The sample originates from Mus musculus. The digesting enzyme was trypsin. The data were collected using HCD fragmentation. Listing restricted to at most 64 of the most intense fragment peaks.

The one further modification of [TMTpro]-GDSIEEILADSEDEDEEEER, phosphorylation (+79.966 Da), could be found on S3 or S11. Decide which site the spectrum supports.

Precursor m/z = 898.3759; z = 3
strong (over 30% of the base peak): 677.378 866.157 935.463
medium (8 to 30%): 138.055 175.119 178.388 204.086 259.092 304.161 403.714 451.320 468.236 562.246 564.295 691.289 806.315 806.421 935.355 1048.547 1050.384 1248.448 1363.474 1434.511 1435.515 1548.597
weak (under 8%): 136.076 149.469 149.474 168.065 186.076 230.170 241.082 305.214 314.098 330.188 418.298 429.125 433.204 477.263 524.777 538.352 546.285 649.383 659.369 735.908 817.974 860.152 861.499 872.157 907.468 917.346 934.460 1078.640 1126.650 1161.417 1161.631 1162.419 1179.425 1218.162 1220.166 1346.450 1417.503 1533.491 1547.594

Compatible with b4 at 677.378, b5 at 806.421 and b6 at 935.463: S11. Not compatible: S3. Position of the modification: S11. Written out: [TMTpro]-GDSIEEILADS[Phospho]EDEDEEEER.

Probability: 99%
Fragment assignments:
mz,ion
175.119,y1
304.161,y2
433.204,y3
562.246,y4
691.289,y5
806.315,y6
935.355,y7
1050.384,y8
1179.425,y9
477.263,b2
564.295,b3
677.378,b4
806.421,b5
935.463,b6
1048.547,b7
1161.631,b8
917.346,y7-H2O
1161.417,y9-H2O
1248.448,y10-H3PO4
1363.474,y11-H3PO4
1434.511,y12-H3PO4
1547.594,y13-H3PO4
546.285,b3-H2O
659.369,b4-H2O
649.383,a4
907.468,a6
241.082,internal EE-H2O
259.092,internal EE
305.214,whole tag
1162.419,y9-H2O isotope
1435.515,y12-H3PO4 isotope
1548.597,y13-H3PO4 isotope